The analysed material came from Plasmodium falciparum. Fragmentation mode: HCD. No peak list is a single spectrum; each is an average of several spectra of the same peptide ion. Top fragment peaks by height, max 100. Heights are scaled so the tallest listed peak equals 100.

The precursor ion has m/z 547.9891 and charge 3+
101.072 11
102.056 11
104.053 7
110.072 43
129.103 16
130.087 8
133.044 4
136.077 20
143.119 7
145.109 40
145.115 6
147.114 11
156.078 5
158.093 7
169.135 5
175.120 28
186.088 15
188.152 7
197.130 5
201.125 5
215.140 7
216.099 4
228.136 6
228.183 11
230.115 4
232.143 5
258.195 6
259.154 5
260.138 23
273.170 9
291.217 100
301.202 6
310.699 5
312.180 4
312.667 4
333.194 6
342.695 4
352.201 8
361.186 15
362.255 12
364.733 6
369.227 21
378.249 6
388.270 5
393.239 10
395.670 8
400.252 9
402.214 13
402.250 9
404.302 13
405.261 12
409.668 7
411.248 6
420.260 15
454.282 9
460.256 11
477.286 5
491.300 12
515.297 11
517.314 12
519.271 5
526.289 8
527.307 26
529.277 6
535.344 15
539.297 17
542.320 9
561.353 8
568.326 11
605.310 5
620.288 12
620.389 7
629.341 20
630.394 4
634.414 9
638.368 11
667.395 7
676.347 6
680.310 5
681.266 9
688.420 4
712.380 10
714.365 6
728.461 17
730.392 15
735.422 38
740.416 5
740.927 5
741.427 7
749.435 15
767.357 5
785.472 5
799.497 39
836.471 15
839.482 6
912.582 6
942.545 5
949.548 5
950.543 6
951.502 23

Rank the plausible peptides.
(itraq4)-QELNTIASK(itraq4)PPR
Confidence: very strong

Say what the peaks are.
101.072 imm(Q) | 102.056 imm(E) | 145.109 whole tag | 158.093 y1-NH3 | 175.120 y1 | 273.170 b1 | 352.201 y3-NH3 | 364.733 y5++ | 369.227 y3 | 400.252 y6++ | 402.214 b2 | 515.297 b3 | 542.320 prec-NH3+++ | 629.341 b4 | 712.380 b5-H2O | 728.461 y5 | 730.392 b5 | 799.497 y6 | 912.582 y7